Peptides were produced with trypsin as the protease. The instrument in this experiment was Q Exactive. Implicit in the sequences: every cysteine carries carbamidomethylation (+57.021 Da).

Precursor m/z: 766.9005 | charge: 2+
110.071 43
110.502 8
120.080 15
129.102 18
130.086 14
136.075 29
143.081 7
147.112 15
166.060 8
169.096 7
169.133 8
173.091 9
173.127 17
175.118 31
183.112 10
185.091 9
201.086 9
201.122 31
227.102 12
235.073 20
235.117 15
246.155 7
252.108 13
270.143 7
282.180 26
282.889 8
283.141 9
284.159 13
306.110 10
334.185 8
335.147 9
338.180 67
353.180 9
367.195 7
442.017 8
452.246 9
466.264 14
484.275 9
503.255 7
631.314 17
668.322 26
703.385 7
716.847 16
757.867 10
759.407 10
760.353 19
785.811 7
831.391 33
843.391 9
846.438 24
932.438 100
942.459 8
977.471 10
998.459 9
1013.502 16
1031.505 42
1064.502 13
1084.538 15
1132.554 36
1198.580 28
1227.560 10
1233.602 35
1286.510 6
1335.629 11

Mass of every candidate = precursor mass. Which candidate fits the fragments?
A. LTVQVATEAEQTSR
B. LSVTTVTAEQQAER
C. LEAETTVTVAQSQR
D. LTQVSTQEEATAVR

LSVTTVTAEQQAER, listed as B.

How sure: 99%
Assigned peaks:
932.438,y8
1031.505,y9
1132.554,y10
1233.602,y11
831.391,y7
201.122,b2
175.118,y1
282.180,b3-H2O
760.353,y6
631.314,y5
173.127,a2
1013.502,b10-NH3
183.112,b2-H2O
484.275,b5-H2O
503.255,y4
Likely interfering peptide: VPHNAAVQVYDYR [z=2] - b3 334.185, y2 338.180, y6 843.391, y7 942.459, y9 1084.538, y10 1198.580, y11 1335.629